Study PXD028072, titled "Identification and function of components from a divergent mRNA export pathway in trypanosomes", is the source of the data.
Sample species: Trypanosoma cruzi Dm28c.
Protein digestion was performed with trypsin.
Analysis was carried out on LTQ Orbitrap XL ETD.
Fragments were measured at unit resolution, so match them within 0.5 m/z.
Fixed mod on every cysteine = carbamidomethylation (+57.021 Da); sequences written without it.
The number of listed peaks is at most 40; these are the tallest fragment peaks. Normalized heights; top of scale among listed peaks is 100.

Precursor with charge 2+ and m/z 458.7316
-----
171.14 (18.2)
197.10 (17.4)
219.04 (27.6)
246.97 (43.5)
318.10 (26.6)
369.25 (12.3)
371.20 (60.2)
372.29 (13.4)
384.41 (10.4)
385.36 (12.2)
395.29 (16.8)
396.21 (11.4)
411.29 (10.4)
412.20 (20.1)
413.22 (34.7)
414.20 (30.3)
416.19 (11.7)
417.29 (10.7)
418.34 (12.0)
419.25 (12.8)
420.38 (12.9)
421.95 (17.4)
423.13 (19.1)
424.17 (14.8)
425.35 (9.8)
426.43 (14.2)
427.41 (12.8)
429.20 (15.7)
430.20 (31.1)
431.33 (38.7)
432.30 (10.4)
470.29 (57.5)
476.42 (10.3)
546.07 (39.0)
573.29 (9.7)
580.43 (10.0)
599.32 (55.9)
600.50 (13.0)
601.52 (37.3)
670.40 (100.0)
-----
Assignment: DMAEVPVR
Confidence: 0.98
Competing matches: none in contention
Modified residues: none
Formula: C38H65N11O13S
Calculated mass: 915.4484 Da
Taxon: Trypanosoma cruzi
Residues whose order the peaks leave open: D1-M2, P6-R8
Fragment annotation:
* 219.04 = a2
* 246.97 = b2
* 318.10 = b3
* 371.20 = y3
* 372.29 = y3 13C
* 429.20 = b4-H2O
* 470.29 = y4
* 546.07 = b5
* 599.32 = y5
* 600.50 = y5 13C
* 670.40 = y6